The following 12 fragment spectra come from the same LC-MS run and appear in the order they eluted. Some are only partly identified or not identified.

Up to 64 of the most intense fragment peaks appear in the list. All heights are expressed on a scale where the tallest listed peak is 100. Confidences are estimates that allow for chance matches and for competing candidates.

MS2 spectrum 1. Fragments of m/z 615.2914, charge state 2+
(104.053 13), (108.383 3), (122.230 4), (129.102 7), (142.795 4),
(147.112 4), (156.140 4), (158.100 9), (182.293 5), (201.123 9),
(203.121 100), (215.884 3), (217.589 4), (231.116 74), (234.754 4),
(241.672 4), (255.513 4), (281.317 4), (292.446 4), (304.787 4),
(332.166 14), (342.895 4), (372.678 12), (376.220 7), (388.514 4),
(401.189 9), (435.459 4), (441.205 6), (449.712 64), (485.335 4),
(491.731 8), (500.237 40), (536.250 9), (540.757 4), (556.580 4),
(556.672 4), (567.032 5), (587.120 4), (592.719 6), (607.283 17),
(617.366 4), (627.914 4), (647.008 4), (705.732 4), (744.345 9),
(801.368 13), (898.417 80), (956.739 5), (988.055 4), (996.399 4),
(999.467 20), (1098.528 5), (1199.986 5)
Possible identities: none found

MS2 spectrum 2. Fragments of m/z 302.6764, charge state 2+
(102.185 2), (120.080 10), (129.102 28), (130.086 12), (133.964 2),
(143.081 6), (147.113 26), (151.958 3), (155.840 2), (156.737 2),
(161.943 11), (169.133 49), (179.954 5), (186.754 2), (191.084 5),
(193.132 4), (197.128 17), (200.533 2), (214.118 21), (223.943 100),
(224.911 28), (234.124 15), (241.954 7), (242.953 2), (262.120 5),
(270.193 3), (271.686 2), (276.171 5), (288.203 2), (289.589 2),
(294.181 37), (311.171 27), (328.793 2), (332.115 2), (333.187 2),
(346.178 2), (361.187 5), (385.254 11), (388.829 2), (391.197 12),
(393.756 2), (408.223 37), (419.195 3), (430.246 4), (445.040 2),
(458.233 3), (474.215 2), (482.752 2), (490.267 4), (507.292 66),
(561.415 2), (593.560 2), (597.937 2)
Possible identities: unknown

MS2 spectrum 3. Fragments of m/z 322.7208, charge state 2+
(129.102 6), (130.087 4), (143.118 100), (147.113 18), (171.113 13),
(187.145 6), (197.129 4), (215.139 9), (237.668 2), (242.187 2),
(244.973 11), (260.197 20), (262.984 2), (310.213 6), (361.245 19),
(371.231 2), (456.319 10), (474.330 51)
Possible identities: no reliable match

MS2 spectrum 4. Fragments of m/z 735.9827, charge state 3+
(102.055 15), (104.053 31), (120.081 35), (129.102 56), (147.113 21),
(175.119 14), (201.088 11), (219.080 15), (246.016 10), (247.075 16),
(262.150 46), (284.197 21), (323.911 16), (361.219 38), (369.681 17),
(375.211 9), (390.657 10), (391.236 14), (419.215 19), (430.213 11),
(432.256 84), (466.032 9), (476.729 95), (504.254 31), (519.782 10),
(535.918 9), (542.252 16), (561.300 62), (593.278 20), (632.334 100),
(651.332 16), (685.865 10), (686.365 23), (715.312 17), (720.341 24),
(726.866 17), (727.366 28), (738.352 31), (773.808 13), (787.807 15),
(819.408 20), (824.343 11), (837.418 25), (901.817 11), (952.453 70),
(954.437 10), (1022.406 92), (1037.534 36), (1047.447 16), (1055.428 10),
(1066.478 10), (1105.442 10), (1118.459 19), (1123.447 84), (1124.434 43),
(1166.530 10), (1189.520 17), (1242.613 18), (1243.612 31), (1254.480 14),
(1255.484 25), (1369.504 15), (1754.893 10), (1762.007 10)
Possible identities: unknown

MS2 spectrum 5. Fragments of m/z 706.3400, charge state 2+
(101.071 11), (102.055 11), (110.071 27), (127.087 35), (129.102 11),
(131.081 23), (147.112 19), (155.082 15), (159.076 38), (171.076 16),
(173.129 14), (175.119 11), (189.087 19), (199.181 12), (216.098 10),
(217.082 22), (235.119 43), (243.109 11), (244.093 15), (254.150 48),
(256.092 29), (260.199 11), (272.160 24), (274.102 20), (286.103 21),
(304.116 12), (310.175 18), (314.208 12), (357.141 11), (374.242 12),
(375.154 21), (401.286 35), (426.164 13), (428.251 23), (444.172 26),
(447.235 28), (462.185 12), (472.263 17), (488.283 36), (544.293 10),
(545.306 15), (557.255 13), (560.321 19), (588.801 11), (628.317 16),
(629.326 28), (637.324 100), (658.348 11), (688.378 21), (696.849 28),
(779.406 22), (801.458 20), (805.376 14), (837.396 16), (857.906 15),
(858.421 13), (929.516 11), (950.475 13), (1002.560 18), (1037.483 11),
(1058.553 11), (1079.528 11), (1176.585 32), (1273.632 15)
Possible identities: not identified

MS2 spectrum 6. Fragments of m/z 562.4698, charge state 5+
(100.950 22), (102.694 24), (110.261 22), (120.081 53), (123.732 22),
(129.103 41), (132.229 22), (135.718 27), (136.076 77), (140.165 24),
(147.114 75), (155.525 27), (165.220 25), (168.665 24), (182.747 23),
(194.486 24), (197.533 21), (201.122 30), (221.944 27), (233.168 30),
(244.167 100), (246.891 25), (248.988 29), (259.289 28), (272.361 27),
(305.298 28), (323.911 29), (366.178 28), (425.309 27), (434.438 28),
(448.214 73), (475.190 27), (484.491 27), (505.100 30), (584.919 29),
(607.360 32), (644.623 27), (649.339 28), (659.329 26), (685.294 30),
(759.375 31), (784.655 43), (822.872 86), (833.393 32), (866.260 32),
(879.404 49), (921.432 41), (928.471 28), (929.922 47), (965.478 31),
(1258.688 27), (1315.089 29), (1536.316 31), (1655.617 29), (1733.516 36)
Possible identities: no confident match

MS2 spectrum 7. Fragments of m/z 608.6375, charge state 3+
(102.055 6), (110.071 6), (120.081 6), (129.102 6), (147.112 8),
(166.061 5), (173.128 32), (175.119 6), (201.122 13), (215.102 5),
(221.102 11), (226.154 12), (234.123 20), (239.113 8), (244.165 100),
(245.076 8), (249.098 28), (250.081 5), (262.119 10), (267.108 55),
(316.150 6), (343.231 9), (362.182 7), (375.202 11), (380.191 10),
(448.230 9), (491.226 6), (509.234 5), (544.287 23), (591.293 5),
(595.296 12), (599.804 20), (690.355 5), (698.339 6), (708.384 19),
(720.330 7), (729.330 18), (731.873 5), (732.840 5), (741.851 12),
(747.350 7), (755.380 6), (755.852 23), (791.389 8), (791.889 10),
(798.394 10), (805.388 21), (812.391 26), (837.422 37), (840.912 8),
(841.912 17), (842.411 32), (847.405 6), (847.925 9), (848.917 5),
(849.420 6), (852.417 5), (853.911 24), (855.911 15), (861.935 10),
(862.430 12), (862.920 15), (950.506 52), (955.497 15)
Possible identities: unknown

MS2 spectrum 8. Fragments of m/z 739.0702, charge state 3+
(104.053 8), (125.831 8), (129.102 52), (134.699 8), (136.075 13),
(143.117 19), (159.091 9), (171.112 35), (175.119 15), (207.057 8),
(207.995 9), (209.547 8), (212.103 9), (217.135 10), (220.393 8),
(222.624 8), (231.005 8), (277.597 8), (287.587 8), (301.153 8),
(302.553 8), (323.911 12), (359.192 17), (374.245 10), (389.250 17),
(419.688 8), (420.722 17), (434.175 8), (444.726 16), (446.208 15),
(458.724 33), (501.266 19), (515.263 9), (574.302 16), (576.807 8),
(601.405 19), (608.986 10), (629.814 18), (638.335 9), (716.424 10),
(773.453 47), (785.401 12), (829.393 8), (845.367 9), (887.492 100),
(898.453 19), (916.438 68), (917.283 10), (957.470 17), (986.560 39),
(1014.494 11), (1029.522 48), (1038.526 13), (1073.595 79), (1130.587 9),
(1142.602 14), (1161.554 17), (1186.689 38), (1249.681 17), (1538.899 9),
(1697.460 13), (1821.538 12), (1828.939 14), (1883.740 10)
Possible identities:
  VAGM(ox)AKPNMIISVNGDLVTIR, 99%
Peak labels:
* 104.053 = imm M
* 143.117 = a2
* 171.112 = b2
* 175.119 = y1
* 212.103 = internal PN
* 301.153 = internal SVN
* 389.250 = y3
* 446.208 = b5
* 458.724 = b9^2+
* 515.263 = b10^2+
* 574.302 = b6
* 601.405 = y5
* 716.424 = y6
* 773.453 = y7
* 785.401 = b8
* 887.492 = y8
* 916.438 = b9
* 986.560 = y9
* 1029.522 = b10
* 1073.595 = y10
* 1142.602 = b11
* 1186.689 = y11

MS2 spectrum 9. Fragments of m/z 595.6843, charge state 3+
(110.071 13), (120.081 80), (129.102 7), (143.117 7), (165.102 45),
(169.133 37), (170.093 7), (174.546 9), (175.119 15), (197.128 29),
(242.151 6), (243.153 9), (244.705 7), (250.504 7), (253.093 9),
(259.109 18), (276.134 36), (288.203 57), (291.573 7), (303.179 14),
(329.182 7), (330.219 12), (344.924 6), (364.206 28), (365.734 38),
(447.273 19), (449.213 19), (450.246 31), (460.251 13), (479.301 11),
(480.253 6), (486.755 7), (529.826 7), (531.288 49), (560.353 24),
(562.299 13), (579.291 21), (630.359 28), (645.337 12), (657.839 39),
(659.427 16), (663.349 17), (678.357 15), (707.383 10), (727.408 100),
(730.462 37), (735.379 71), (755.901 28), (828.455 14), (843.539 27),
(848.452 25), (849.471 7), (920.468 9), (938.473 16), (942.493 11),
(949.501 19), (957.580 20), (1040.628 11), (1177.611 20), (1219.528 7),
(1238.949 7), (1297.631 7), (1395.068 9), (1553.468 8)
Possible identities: no peptide assigned

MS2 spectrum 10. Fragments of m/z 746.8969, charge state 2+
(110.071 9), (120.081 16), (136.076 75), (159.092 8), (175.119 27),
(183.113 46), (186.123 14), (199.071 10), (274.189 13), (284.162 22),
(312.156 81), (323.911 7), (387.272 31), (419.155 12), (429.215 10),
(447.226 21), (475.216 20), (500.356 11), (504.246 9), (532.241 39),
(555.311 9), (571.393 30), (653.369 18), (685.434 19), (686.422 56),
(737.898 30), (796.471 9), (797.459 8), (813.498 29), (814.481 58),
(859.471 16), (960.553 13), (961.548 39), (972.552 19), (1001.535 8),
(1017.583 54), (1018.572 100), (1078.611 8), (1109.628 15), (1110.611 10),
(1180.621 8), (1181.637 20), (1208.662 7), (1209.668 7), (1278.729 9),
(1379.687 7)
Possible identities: not identified

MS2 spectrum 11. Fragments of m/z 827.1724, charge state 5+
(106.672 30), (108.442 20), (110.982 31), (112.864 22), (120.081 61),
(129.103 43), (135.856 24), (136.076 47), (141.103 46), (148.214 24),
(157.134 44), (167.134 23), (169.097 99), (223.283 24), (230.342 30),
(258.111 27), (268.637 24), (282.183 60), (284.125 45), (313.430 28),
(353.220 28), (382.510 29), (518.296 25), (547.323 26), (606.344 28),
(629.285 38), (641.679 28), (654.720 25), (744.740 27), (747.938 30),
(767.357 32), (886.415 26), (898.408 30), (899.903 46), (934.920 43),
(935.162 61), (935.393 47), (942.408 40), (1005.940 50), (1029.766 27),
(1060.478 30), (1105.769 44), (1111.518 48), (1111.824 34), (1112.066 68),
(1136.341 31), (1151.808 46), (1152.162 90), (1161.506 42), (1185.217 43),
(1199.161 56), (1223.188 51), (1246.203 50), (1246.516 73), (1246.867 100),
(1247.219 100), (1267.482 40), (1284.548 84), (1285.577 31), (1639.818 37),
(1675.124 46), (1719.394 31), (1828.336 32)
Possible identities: no peptide assigned

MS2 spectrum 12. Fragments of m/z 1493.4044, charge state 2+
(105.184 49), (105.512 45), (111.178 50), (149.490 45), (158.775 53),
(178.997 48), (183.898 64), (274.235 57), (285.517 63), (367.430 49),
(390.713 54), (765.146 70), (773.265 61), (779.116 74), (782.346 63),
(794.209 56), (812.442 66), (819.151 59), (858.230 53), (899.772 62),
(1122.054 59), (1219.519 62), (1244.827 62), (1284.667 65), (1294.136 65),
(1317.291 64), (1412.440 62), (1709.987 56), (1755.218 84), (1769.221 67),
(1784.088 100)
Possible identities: no confident match

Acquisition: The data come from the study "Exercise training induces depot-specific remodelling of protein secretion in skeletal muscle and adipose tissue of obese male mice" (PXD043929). The specimen is from Mus musculus. Whole EDL and soleus muscles or 20-30 mg adipose explants incubated 4 h in carbogenated serum-free EX-CELL 325 PF CHO medium; medium centrifuged 300 x g and supernatant analysed by LC-MS/MS on LTQ Orbitrap Elite or Q Exactive HF. Recorded for this sample: material: visceral (epididymal) adipose tissue explant secretome; treatment: exercise training; health: obese; medium: EX-CELL 325 PF CHO serum-free medium. Cleaved with trypsin.